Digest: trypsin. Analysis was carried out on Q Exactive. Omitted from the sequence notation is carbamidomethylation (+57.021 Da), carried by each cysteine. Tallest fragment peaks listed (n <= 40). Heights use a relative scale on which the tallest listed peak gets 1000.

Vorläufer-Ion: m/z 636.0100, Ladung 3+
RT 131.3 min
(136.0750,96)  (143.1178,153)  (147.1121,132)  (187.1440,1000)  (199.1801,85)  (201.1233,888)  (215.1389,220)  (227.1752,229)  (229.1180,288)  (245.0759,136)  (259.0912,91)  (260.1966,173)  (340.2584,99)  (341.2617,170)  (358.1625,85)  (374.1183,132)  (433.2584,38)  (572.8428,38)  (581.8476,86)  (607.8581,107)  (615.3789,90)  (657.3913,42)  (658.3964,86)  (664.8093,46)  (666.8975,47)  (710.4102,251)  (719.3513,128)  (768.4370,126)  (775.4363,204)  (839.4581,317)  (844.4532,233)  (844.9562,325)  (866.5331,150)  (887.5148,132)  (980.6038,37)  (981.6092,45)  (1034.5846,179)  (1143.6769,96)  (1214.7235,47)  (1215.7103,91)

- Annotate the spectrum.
  147.1121 [y1]; 260.1966 [y2]; 887.5148 [y8]; 1034.5846 [y9]; 581.8476 [y10++]; 666.8975 [y12++]; 710.4102 [y13++]; 839.4581 [y15++]; 229.1180 [b2]; 358.1625 [b3]; 572.8428 [y10-H2O++]; 658.3964 [y12-NH3++]; 201.1233 [a2]

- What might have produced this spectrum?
  DLEESGLKFGEQLTVLK
Conf.: 99%

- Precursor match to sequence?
  We calculate m/z 636.0104, so the error is -0.7 ppm.

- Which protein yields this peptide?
  Myosin-2 (myo-2, P12845), residues 1193 to 1209.

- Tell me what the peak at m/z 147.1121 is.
  That peak, m/z 147.1121, is y1: the last residue (K), charge 1+.

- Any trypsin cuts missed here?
  missed=1; after K8.